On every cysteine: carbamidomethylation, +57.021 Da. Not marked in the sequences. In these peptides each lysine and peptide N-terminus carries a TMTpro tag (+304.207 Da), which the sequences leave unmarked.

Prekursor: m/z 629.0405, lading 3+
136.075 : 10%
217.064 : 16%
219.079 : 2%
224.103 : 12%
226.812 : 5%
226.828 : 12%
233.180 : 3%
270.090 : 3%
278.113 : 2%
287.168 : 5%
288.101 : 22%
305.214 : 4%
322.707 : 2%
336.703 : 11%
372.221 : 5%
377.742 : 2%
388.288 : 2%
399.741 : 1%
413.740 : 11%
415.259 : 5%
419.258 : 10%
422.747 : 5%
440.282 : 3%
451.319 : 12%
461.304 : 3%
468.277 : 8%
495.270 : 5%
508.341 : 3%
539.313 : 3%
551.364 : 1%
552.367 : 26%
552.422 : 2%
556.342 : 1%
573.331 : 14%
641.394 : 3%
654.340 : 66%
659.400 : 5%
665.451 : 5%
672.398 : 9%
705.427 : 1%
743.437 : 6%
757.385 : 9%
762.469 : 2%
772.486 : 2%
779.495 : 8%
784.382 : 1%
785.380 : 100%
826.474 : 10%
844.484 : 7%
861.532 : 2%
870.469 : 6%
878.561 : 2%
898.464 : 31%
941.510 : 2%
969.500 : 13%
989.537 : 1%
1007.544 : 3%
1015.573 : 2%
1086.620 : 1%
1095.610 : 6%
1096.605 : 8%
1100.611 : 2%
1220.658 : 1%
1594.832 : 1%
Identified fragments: 451.32 is y_1, 552.37 is y_2, 665.45 is y_3, 779.50 is y_4, 878.56 is y_5, 419.26 is b_1, 573.33 is b_3, 672.40 is b_4, 743.44 is b_5, 844.48 is b_6, 1007.54 is b_7, 1220.66 is b_9, 762.47 is y_4-NH3, 861.53 is y_5-NH3, 826.47 is b_6-H2O, 989.54 is b_7-H2O, 136.08 is imm(Y), 305.21 is intact tag
Proposed sequence: NPGVATYVNITK 99%
PTMs: only the fixed ones
Elemental formula: C73[13C]14H143N17[15N]4O24
Calculated monoisotopic mass: 1884.0966 Da
Precursor mass error: +1.6 ppm
Bonds covered: 10 of 11
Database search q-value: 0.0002
Organism: Bdellovibrio bacteriovorus
Observed mass: 1884.100 Da

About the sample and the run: The sample analysed here came from Bdellovibrio bacteriovorus HD100. Proteins were proteolysed with trypsin. Measurements were performed with Orbitrap Fusion Lumos as the instrument.